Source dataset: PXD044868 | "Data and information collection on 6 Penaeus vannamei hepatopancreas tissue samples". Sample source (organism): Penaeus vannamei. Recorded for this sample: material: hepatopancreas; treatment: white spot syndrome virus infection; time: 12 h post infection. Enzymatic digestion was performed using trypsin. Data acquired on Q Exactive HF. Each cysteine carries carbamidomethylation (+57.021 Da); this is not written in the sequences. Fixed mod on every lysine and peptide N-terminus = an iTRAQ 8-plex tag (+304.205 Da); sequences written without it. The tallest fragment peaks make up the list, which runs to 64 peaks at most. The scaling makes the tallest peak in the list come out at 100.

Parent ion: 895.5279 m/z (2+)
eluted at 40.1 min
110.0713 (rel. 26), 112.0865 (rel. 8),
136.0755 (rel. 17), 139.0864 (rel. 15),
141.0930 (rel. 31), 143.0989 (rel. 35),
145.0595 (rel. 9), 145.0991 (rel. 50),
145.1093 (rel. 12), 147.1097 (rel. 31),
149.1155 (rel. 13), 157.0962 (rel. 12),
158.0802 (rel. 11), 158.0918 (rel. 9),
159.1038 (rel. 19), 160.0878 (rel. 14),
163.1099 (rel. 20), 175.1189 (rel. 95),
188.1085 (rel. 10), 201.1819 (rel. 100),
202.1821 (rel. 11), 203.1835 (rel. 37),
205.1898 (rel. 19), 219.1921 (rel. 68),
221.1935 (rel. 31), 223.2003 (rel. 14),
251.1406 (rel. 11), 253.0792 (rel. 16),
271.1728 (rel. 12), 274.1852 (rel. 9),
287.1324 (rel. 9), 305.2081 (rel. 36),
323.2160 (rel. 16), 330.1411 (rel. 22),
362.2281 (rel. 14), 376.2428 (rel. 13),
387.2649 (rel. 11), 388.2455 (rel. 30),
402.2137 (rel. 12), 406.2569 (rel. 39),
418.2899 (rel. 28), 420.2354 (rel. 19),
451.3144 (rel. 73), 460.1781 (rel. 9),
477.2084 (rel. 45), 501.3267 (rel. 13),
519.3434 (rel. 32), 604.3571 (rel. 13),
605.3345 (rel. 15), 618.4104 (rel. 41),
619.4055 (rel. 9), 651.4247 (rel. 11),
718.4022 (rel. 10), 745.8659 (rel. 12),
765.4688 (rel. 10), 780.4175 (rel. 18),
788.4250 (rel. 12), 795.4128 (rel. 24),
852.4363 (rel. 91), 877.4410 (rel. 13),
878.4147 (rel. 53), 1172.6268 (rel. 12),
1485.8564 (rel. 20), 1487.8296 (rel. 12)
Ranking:
1. TIVFESGTSIK [fair]
Neutral mass: 1789.041 Da
Fragment assignments:
y(1): 451.3144
y(3): 651.4247
y(8): 1172.6268
b(1): 406.2569
b(2): 519.3434
b(3): 618.4104
b(4): 765.4688
b(2)-H2O: 501.3267
intact tag: 305.2081